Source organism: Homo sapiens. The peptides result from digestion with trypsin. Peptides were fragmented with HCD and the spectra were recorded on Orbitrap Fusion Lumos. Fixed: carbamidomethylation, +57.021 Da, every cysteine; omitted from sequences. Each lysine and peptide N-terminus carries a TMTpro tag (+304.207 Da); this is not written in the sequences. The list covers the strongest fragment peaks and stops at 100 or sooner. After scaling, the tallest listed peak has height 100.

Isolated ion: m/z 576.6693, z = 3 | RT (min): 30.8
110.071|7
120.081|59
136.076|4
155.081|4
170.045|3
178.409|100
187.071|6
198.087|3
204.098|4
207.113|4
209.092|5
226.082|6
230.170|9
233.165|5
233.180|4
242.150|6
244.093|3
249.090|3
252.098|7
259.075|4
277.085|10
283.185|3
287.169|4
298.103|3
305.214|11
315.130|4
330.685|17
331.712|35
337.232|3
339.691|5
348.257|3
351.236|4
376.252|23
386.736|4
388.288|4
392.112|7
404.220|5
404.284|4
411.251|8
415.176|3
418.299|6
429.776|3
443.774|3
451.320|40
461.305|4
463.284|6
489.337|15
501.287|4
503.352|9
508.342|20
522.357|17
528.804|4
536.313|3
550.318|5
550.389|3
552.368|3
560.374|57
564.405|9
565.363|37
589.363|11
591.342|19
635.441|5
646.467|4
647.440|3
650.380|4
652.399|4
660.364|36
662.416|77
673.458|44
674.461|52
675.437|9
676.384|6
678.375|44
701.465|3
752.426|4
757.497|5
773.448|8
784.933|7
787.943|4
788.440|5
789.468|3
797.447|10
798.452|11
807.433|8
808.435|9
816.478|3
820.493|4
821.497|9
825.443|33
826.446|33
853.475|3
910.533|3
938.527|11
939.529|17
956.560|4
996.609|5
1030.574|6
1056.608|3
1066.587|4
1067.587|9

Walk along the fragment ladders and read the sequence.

For the precursor at m/z 576.6693 in charge state 3+, the neutral mass is 1726.986 Da.

y ions: C-terminus first, starting mass water plus a proton (19.018):
y1 451.320: +432.302 = K(+304.21)
y2 508.342: +57.022 = G
y3 565.363: +57.021 = G
y4 662.416: +97.053 = P
Last y ion to MH+: 1065.58 = a gap, not read here

b ions in order from the N-terminus, measured from a proton (1.007):
b1 376.252: +375.245 = A with the terminal +304.21
b2 463.284: +87.032 = S
b3 591.342: +128.058 = Q
b4 678.375: +87.033 = S
b5 825.443: +147.068 = F
b6 938.527: +113.084 = L/I
b7 1066.587: +128.060 = Q

Matched peptide: ASQSFLQPGGK. Calculated mass: 1726.986 Da. Note that the steps do not separate L from I.

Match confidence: high
Fragment assignments: 451.320 [y1], 508.342 [y2], 565.363 [y3], 283.185 [y3++], 662.416 [y4], 331.712 [y4++], 376.252 [b1], 463.284 [b2], 591.342 [b3], 678.375 [b4], 825.443 [b5], 938.527 [b6], 1066.587 [b7], 773.448 [y5-NH3], 443.774 [y6-NH3++], 660.364 [b4-H2O], 807.433 [b5-H2O], 348.257 [a1], 650.380 [a4], 797.447 [a5], 910.533 [a6], 120.081 [F immonium], 305.214 [tag ion], 798.452 [a5 isotope], 826.446 [b5 isotope]